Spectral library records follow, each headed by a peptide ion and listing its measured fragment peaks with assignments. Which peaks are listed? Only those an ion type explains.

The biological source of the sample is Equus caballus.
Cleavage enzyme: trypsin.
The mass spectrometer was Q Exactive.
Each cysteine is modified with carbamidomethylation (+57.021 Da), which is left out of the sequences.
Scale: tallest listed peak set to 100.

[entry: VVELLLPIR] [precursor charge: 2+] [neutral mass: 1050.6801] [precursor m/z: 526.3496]
M/Z,Relative intensity,assignment
102.056,20,immonium E
171.150,100,a(2)
175.119,32,y(1)
199.145,48,b(2)
328.187,18,b(3)
368.230,25,y(3)-NH3
385.257,34,y(3)
498.341,28,y(4)
611.425,32,y(5)
724.511,35,y(6)
853.550,66,y(7)
Match confidence: 99%

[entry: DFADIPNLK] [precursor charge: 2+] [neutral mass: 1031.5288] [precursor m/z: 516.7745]
M/Z,Relative intensity,assignment
120.081,43,immonium F
129.103,42,y(1)-H2O
130.086,5,y(1)-NH3
147.113,10,y(1)
184.108,2,internal PN-CO
201.124,5,internal DI-CO
212.103,21,internal PN
229.119,5,internal DI
235.108,100,a(2)
260.197,10,y(2)
263.103,15,b(2)
325.187,12,internal IPN
374.240,4,y(3)
454.267,5,y(4)-NH3
471.293,38,y(4)
584.379,8,y(5)
699.402,5,y(6)
770.441,9,y(7)
Match confidence: 99%

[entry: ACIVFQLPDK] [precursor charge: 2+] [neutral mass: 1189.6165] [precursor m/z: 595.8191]
M/Z,Relative intensity,assignment
101.072,13,immonium Q
120.081,56,immonium F
129.103,30,y(1)-H2O
130.087,9,y(1)-NH3
133.043,9,immonium C(cam)
147.113,22,y(1)
204.081,31,a(2)
232.076,100,b(2)
262.141,19,y(2)
341.182,8,y(3)-H2O
345.159,17,b(3)
359.193,79,y(3)
375.204,27,internal VFQ
389.218,10,internal FQL
472.278,17,y(4)
488.287,10,internal IVFQ
747.408,21,y(6)
846.471,19,y(7)
959.555,9,y(8)
Match confidence: 99%

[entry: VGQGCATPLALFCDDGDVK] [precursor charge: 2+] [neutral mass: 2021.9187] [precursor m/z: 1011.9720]
M/Z,Relative intensity,assignment
101.072,39,immonium Q
120.081,22,immonium F
129.103,27,a(2)
147.113,39,y(1)
246.182,31,y(2)
282.182,33,internal PLA
418.231,28,y(4)
533.257,27,y(5)
808.316,30,y(7)
955.385,54,y(8)
1068.472,42,y(9)
1139.500,36,y(10)
1349.646,100,y(12)
Match confidence: 99%

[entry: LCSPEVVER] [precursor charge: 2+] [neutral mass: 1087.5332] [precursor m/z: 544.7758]
M/Z,Relative intensity,assignment
112.088,7,immonium R-NH3
133.043,14,immonium C(cam)
175.119,84,y(1)
185.092,13,internal SP
227.103,18,internal PE
246.128,34,a(2)
274.123,36,b(2)
296.125,14,internal SPE-H2O
314.135,14,internal SPE
326.172,12,internal PEV
364.701,16,y(6) 2+
403.231,12,y(3)
502.301,29,y(4)
728.395,96,y(6)
815.427,100,y(7)
975.457,18,y(8)
Match confidence: 99%